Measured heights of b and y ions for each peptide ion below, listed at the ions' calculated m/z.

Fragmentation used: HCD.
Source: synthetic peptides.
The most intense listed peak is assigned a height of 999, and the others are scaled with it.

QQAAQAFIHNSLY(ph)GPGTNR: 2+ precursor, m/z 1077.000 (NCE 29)
175.119: 150 = y1
257.124: 80 = b2
289.162: 90 = y2
328.162: 80 = b3
399.199: 140 = b4
527.257: 110 = b5
544.284: 160 = y5
601.305: 879 = y6
648.280: 110 = y11++
813.875: 100 = y14++
844.335: 280 = y7
948.941: 330 = y17++
957.419: 130 = y8
1044.451: 400 = y9
1158.494: 669 = y10
1295.553: 999 = y11
1408.637: 490 = y12
1555.705: 340 = y13
1626.742: 120 = y14

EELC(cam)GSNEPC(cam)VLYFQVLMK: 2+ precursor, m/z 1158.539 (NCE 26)
147.113: 21 = y1
259.092: 42 = b2
278.153: 104 = y2
372.177: 42 = b3
391.237: 208 = y3
490.306: 104 = y4
532.207: 83 = b4
618.364: 146 = y5
676.261: 62 = b6
765.433: 250 = y6
790.304: 83 = b7
892.939: 42 = y15++
919.346: 395 = b8
928.496: 333 = y7
972.954: 270 = y16++
1029.496: 229 = y17++
1041.580: 291 = y8
1275.498: 21 = b11
1300.679: 21 = y10
1388.582: 21 = b12
1397.732: 999 = y11
1526.775: 104 = y12
1640.818: 62 = y13
1727.849: 42 = y14
1784.871: 21 = y15

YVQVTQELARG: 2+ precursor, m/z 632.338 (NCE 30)
232.140: 60 = y2
263.139: 360 = b2
303.178: 110 = y3
337.185: 20 = y6++
387.709: 60 = y7++
391.198: 509 = b3
416.262: 160 = y4
490.266: 80 = b4
501.272: 60 = y9++
545.304: 190 = y5
673.363: 270 = y6
774.410: 999 = y7
873.479: 679 = y8
1001.537: 719 = y9
1100.606: 40 = y10